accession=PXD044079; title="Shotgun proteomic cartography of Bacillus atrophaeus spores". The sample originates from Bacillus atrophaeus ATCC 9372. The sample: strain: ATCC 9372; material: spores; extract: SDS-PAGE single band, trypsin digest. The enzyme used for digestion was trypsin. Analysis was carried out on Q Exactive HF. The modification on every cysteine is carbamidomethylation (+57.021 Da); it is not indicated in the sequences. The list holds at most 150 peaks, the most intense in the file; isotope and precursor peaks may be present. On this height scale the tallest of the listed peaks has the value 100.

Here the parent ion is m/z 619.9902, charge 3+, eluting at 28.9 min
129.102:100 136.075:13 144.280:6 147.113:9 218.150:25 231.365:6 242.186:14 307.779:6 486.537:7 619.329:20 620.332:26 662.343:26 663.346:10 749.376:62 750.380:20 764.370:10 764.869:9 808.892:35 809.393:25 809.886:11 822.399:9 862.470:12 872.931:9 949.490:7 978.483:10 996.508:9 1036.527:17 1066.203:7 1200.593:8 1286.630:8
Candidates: {"IKAGTTSYSSLSGGSKDAK": "99%"}
Theoretical neutral mass: 1856.9480 Da
Precursor mass error: +0.4 ppm
Share of listed intensity explained: 80%
Bonds covered: 10 of 18
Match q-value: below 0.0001
Assigned peaks: 129.10 y1-H2O+, 136.08 imm. Y, 147.11 y1+, 218.15 y2+, 242.19 b2+, 662.34 y7+, 663.35 y7+ isotope, 749.38 y8+, 750.38 y8+ isotope, 764.37 y16-H2O++, 764.87 y16-H2O++ isotope, 808.89 y17++, 809.39 y17++ isotope, 862.47 y9+, 872.93 y18++, 949.49 y10+, 978.48 b10-H2O+, 996.51 b10+, 1036.53 y11+, 1286.63 y13+